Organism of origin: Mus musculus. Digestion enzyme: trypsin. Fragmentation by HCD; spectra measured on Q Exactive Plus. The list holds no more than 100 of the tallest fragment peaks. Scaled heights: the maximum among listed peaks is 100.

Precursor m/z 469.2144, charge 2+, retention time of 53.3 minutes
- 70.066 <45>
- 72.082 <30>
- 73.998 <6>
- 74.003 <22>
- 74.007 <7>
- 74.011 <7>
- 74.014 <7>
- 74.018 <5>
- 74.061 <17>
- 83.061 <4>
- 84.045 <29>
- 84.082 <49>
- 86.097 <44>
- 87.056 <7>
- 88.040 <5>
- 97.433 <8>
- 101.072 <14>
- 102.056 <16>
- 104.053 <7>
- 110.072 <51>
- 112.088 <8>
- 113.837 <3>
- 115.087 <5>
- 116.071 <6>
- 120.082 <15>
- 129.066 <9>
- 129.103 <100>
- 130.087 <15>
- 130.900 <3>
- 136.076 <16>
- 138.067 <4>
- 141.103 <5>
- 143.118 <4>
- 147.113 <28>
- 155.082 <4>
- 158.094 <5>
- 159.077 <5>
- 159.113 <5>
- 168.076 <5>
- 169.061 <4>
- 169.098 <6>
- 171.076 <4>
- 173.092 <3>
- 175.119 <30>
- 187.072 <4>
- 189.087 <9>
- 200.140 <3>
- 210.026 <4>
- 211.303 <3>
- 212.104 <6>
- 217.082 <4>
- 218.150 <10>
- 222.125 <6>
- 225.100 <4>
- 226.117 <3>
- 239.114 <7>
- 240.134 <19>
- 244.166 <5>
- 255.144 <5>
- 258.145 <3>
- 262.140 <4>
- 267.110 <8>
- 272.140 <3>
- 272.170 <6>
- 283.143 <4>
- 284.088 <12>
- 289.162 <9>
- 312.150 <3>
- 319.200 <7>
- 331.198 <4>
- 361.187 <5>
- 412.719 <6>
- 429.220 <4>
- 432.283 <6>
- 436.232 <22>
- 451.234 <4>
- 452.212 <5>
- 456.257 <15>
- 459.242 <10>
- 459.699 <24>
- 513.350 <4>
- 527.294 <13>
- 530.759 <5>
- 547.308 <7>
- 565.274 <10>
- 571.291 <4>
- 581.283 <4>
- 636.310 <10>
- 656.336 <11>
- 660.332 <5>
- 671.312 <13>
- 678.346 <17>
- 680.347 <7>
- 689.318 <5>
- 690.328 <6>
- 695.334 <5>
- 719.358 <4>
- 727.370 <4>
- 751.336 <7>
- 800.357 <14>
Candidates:
1) QGDAEFNR with an M+1 precursor	fairly confident, 90%
2) HEFYGER	doubtful, 5%
Modifications: none
Elemental formula: C38H57N13O15
Share of listed intensity explained: 20%
Cleavages seen: 6 of 7
Measured neutral mass: 936.414 Da (M+1 peak)
Peak assignments, taking the likeliest candidate: [(175.119, "y(1)"), (289.162, "y(2)"), (436.232, "y(3)"), (565.274, "y(4)"), (283.143, "y(4)++"), (636.310, "y(5)"), (751.336, "y(6)"), (168.076, "b(2)-H2O"), (169.061, "b(2)-NH3"), (284.088, "b(3)-NH3"), (101.072, "a(1)"), (158.094, "a(2)"), (84.045, "E-H2O immonium"), (87.056, "N immonium"), (88.040, "D immonium"), (102.056, "E immonium"), (112.088, "R-NH3 immonium"), (120.082, "F immonium")]